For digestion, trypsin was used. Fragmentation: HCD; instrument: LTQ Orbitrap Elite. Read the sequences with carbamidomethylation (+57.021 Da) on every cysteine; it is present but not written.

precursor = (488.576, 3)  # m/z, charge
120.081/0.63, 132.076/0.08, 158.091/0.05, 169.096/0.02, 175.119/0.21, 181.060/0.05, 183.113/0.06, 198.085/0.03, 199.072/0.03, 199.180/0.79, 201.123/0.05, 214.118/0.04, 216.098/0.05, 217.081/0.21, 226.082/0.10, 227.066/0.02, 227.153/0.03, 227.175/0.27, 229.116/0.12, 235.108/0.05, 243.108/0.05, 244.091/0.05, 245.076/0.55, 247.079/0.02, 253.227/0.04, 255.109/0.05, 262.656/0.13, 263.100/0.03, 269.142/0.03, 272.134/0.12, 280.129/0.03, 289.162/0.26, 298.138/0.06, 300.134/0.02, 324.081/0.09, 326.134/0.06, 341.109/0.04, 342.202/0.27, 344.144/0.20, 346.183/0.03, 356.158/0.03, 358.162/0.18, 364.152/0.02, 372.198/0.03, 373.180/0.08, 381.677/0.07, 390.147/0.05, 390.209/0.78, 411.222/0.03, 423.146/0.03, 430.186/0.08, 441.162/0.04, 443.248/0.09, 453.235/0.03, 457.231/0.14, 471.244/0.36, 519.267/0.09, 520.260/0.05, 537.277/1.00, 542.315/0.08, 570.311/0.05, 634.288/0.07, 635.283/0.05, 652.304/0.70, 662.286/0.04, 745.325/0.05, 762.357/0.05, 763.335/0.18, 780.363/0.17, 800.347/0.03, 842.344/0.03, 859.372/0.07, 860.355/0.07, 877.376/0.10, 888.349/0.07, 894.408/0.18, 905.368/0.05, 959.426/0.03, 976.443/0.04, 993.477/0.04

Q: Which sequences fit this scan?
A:
  LIDEVNQDFTNR (confidence 99%)

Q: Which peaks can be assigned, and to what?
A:
immonium F 120.08
y1-NH3 158.09
y1 175.12
a2 199.18
internal ID-CO 201.12
internal VN 214.12
internal TN 216.10
internal DE-CO 217.08
internal DE-H2O 227.07
b2 227.18
internal ID 229.12
internal DF-CO 235.11
internal NQ 243.11
internal QD 244.09
internal DE 245.08
internal DF 263.10
y4++ 269.14
y2-NH3 272.13
y2 289.16
internal DEV-H2O 326.13
b3 342.20
internal DEV 344.14
internal IDE 358.16
internal DFT 364.15
y3-H2O 372.20
y3-NH3 373.18
y6-H2O++ 381.68
y3 390.21
a4 443.25
b4-H2O 453.24
internal IDEV 457.23
b4 471.24
y4-H2O 519.27
y4 537.28
a5 542.32
b5 570.31
y5-H2O 634.29
y5-NH3 635.28
y5 652.30
y6-H2O 762.36
y6-NH3 763.34
y6 780.36
y7-NH3 877.38
y7 894.41
y8-NH3 976.44
y8 993.48

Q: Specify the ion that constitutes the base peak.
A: At m/z 537.277: y4, corresponding to the last 4 residues (FTNR), charge 1+.

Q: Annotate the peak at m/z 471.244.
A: That peak, m/z 471.244, is b4: the first 4 residues (LIDE), charge 1+.

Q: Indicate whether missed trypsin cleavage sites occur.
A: Missed sites: 0.